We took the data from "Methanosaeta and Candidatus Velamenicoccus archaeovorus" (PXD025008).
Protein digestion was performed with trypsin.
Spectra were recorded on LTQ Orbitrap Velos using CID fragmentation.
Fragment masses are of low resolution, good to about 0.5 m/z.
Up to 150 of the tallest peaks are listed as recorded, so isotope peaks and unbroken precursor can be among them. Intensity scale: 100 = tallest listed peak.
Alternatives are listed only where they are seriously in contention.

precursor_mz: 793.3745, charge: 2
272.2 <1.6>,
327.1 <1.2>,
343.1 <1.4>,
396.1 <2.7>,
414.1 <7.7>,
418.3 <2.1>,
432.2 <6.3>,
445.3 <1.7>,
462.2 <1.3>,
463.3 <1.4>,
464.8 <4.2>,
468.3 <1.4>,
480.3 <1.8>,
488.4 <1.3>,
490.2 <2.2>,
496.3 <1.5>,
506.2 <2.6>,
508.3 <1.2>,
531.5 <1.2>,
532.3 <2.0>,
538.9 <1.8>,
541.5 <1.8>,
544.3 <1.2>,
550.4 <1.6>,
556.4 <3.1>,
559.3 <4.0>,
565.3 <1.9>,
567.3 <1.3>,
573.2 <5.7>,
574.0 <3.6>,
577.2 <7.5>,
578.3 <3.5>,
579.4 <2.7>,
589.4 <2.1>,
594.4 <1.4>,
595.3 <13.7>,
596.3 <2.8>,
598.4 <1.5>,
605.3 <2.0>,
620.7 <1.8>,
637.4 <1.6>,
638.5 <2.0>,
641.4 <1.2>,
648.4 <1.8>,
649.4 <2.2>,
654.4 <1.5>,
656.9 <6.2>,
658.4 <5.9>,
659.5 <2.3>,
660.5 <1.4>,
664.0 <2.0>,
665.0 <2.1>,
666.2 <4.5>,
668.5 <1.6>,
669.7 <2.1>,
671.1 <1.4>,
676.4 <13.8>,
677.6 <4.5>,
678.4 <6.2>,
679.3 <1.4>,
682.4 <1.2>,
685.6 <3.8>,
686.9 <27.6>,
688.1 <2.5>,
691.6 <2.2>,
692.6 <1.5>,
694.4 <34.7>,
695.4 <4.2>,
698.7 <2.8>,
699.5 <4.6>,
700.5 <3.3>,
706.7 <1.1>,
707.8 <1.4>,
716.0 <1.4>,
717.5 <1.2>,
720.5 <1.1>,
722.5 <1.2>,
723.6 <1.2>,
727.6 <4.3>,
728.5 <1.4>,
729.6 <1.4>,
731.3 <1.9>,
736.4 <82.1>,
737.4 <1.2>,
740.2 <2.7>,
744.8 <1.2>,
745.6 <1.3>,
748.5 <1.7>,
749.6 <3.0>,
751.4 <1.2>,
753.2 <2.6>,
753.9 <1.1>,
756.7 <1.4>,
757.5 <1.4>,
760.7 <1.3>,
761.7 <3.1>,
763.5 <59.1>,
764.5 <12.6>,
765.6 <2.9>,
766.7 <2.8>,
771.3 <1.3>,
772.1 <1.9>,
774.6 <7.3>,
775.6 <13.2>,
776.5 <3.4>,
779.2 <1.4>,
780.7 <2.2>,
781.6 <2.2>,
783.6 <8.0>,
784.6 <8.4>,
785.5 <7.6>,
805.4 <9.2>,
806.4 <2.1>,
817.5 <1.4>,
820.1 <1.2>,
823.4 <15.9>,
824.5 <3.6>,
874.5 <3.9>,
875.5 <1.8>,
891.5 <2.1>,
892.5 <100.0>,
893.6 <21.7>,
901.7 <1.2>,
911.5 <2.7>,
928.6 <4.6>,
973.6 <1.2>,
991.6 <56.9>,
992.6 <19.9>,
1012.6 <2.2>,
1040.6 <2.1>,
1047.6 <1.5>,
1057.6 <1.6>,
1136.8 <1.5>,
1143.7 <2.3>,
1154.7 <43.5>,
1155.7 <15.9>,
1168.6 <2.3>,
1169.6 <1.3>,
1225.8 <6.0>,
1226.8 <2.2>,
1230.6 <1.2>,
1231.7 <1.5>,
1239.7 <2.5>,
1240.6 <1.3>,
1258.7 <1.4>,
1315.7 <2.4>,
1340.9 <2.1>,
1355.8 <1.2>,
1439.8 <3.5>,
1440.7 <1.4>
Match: DASSAYVEPTM(ox)ATVK (confidence 99%)
Modifications: oxidation on M11 | Formula: C67H108N16O26S | Calculated monoisotopic mass: 1584.7341 Da | Error: +0.2 ppm | Intensity explained: 57% | Cleavages seen: 9 of 14 | Precursor neutral mass: 1584.734 Da
Assigned peaks: 418.3 = y4; 763.5 = y7; 892.5 = y8; 991.6 = y9; 1154.7 = y10; 1225.8 = y11; 656.9 = y12²⁺; 432.2 = b5; 595.3 = b6; 694.4 = b7; 823.4 = b8; 1168.6 = b11; 1239.7 = b12; 1439.8 = b14; 649.4 = y6-NH3; 874.5 = y8-H2O; 414.1 = b5-H2O; 577.2 = b6-H2O; 676.4 = b7-H2O; 805.4 = b8-H2O; 784.6 = parent-H2O²⁺; 578.3 = b6-H2O iso1; 596.3 = b6 iso1; 695.4 = b7 iso1; 764.5 = y7 iso1; 806.4 = b8-H2O iso1; 824.5 = b8 iso1; 893.6 = y8 iso1; 992.6 = y9 iso1; 1155.7 = y10 iso1; 1169.6 = b11 iso1; 1226.8 = y11 iso1; 1240.6 = b12 iso1; 1440.7 = b14 iso1